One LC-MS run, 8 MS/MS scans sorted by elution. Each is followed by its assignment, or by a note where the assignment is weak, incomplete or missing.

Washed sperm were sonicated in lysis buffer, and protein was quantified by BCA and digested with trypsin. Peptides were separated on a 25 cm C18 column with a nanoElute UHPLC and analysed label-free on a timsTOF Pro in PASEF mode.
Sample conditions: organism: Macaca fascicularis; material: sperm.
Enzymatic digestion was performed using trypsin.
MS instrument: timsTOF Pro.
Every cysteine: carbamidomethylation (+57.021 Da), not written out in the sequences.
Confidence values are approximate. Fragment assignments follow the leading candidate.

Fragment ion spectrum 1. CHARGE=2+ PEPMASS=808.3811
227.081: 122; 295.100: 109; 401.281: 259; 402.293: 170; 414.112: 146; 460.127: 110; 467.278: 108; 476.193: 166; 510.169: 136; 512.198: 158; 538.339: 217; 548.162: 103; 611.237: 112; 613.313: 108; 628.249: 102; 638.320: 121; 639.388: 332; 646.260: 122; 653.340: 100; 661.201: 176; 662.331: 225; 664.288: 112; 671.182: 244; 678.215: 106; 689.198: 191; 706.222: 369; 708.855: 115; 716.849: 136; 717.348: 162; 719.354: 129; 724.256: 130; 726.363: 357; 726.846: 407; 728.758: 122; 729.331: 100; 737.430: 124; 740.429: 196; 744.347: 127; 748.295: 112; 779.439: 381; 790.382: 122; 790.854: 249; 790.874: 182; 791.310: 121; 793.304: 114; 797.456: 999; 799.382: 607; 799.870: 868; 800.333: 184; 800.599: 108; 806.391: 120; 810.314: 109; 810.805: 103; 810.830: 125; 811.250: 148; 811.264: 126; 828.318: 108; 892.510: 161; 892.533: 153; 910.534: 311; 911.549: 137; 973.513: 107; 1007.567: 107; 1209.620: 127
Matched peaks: y3 = 401.281, y4 = 538.339, y5 = 639.388, y6 = 740.429, y7 = 797.456, y8 = 910.534, y12(2+) = 662.331, y13(2+) = 726.846, b6 = 706.222, y7-H2O = 779.439, y8-H2O = 892.533, b6-NH3 = 689.198, precursor-H2O(2+) = 799.382, precursor-NH3(2+) = 799.870
Top candidate: YEDSNN(-17.03)LGTTHLLR [very low, 35%]; else YEDSN(-17.03)NLGTTHLLR [very low, 30%]
Too few site-determining ions to place the modification firmly.

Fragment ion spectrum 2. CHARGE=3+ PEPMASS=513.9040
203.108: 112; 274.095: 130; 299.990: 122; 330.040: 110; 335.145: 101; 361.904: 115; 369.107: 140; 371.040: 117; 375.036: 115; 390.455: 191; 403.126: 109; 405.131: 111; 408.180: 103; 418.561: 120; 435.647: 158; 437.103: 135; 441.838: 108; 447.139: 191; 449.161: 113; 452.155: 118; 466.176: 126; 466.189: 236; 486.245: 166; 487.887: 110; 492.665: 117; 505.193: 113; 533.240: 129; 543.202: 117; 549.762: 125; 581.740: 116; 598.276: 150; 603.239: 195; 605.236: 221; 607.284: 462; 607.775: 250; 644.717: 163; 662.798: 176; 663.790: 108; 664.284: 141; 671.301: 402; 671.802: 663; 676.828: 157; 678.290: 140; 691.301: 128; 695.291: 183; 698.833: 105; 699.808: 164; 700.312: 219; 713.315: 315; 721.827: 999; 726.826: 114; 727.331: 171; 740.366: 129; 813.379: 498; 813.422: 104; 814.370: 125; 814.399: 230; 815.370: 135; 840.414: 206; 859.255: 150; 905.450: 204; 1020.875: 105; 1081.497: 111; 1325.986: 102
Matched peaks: y2 = 335.145, y3 = 466.189, y4 = 603.239, y6 = 813.379, y8(2+) = 549.762, y10(2+) = 671.301, y11(2+) = 721.827, b6 = 727.331, y3-NH3 = 449.161, y8-NH3 = 1081.497, y9-NH3(2+) = 598.276, y10-NH3(2+) = 662.798, y11-NH3(2+) = 713.315
Top candidate: PTENERPIHMCR [very high, 99%]
Modified residues: only the fixed ones | Theoretical neutral mass: 1538.7082 Da | Explained intensity: 31% | Bond coverage: 7 of 11

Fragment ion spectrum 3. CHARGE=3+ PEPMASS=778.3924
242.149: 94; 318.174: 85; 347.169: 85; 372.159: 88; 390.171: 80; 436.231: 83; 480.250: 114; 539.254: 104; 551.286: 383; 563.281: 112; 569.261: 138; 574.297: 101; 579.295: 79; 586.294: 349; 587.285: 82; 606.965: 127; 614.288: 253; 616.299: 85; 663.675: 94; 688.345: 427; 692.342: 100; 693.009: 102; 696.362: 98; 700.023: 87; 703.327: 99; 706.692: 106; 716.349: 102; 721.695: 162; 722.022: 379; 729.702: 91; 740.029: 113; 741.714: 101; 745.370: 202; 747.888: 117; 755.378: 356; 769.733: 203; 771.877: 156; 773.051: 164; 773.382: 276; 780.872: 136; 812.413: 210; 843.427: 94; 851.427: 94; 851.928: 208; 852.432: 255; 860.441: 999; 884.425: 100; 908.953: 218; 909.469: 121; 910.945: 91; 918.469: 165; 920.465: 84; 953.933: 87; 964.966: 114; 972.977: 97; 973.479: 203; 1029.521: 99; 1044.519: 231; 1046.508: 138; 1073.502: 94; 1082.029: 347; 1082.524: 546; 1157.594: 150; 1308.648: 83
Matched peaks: y4 = 480.250, y5 = 551.286, y6 = 688.345, y9 = 1044.519, y10 = 1157.594, y10(2+) = 579.295, y13(2+) = 747.888, y15(2+) = 860.441, y16(2+) = 908.953, y17(2+) = 972.977, y18(2+) = 1046.508, y19(2+) = 1082.029, b3 = 242.149, b6 = 614.288, b10(2+) = 539.254, y15-H2O(2+) = 851.427, y15-NH3(2+) = 851.928, y19-NH3(2+) = 1073.502, a6 = 586.294, internal AFQ = 347.169, y15-NH3(2+) 13C = 852.432, y17(2+) 13C = 973.479, y19(2+) 13C = 1082.524
Top candidate: AVAFQN(-17.03)PQTHVIENLHAAAYR [moderate, 65%]; else AVAFQNPQ(-17.03)THVIENLHAAAYR [very low, 5%]
Too few site-determining ions to place the modification firmly.

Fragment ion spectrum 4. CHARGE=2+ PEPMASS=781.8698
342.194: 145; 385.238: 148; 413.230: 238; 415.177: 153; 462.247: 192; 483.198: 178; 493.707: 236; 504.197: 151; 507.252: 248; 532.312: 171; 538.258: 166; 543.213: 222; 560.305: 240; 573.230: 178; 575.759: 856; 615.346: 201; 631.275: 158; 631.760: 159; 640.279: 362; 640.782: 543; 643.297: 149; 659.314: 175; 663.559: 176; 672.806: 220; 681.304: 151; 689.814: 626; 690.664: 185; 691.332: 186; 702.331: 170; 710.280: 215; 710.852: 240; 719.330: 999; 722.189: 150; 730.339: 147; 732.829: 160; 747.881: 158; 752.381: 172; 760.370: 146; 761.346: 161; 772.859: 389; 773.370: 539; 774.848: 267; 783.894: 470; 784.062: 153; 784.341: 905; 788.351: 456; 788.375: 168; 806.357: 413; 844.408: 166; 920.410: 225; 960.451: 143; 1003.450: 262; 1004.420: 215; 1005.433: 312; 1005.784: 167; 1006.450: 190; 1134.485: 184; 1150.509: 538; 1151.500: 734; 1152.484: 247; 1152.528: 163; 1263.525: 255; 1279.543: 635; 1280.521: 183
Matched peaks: y4 = 507.252, y6 = 719.330, y7 = 806.357, y8 = 920.410, y9 = 1003.450, y10 = 1150.509, y10(2+) = 575.759, y11 = 1279.543, y11(2+) = 640.279, y12(2+) = 689.814, b4 = 413.230, b5 = 560.305, b8 = 844.408, y7-H2O = 788.351, y9-NH3(2+) = 493.707, y11-H2O(2+) = 631.275, y11-NH3(2+) = 631.760, y12-NH3(2+) = 681.304, a4 = 385.238, a5 = 532.312, precursor-H2O(2+) = 772.859, precursor-NH3(2+) = 773.370, internal PDCLS = 573.230, y11(2+) 13C = 640.782
Top candidate: ALVEFT(-18.01)NSPDCLSK [high, 85%]
Modified residues: dehydration on T6 | Theoretical neutral mass: 1561.7446 Da | Explained intensity: 50% | Bond coverage: 8 of 13

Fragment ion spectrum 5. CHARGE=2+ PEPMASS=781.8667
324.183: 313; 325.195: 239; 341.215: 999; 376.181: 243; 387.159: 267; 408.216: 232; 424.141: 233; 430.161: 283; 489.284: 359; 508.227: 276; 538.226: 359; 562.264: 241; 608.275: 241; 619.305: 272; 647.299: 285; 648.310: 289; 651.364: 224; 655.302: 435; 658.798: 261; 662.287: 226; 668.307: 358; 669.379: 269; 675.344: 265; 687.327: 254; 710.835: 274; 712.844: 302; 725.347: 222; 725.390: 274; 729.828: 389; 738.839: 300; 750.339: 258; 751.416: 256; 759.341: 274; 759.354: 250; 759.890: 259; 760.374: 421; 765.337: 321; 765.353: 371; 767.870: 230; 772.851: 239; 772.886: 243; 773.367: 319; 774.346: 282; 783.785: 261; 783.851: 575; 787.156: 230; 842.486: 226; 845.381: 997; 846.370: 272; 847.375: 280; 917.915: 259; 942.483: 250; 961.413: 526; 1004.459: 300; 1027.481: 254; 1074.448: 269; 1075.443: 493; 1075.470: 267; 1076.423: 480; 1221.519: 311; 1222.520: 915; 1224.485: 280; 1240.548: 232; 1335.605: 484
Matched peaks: y5 = 648.310, y7 = 846.370, y8 = 961.413, y9 = 1075.443, y9(2+) = 538.226, y10 = 1222.520, y11 = 1335.605, y11(2+) = 668.307, b3 = 341.215, precursor-H2O(2+) = 772.851, precursor-NH3(2+) = 773.367, y7 13C = 847.375
Top candidate: NLLFNDN(-17.03)TECLAR [low, 40%]

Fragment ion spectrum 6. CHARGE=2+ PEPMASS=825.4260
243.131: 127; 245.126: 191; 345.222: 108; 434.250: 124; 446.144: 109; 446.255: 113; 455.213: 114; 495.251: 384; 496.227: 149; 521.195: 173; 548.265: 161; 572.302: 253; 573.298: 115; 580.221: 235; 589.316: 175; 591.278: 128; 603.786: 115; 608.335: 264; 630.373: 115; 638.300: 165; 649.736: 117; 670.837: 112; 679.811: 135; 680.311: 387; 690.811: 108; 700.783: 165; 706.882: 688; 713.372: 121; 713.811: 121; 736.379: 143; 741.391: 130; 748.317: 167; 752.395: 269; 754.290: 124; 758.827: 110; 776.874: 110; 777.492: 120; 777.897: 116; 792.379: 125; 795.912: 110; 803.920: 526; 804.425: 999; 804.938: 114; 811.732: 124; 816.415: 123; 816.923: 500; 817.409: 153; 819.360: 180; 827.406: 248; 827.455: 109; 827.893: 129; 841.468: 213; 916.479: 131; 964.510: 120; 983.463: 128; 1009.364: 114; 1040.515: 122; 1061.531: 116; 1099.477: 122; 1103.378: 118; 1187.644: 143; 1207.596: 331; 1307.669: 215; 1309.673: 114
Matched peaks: y5 = 495.251, y6 = 608.335, y9 = 964.510, y11 = 1207.596, b2 = 245.126, b5 = 572.302, y10-NH3 = 1061.531, precursor-H2O(2+) = 816.415, precursor-NH3(2+) = 816.923
Top candidate: FPVVENGK(+43.01)QISGFGK [high, 90%]
Modified residues: carbamylation on K8 | Theoretical neutral mass: 1648.8573 Da | Explained intensity: 19% | Bond coverage: 6 of 14

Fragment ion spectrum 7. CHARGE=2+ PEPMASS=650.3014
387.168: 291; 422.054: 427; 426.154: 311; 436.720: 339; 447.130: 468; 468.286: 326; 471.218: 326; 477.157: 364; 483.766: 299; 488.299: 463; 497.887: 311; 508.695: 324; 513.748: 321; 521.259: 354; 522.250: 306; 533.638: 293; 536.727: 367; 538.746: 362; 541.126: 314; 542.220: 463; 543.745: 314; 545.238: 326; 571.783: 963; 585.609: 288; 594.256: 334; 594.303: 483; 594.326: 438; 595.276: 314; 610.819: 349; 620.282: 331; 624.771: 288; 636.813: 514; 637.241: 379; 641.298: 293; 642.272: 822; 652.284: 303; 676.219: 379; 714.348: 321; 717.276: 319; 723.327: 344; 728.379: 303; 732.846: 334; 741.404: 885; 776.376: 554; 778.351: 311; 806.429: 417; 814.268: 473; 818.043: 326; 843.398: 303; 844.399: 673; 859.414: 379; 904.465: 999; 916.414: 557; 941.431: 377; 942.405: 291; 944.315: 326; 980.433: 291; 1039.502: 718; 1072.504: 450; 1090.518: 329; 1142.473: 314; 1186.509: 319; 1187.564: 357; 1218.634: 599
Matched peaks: none made
Top candidate: none found

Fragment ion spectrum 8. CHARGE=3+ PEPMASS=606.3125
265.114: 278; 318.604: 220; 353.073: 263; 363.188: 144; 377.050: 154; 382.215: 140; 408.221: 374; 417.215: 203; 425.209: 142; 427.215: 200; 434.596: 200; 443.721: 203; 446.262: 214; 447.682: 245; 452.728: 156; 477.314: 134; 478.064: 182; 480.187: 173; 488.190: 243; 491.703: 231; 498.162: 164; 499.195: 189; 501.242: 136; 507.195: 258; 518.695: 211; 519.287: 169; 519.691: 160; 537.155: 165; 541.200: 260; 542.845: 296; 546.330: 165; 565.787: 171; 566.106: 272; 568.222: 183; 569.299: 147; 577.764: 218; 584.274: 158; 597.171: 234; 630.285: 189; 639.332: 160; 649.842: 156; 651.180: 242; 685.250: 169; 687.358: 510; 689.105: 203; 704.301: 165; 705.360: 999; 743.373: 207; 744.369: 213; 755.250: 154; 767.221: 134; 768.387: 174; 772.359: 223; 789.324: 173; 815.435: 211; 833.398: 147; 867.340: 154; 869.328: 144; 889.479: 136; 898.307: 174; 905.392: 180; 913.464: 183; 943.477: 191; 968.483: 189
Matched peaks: y4 = 446.262, y6 = 705.360, y7(2+) = 417.215, y8(2+) = 452.728, b6 = 569.299, b8 = 743.373, b10 = 913.464, y6-H2O = 687.358, y8-H2O(2+) = 443.721, y9-H2O = 943.477, internal QCVI = 501.242
Top candidate: GMT(-18.01)ALLSSLGAQCVIASR [very low, 15%]; else GMTALLS(-18.01)SLGAQCVIASR [very low, 5%]; else GMTALLSS(-18.01)LGAQCVIASR [very low, 5%]
Too few site-determining ions to place the modification firmly.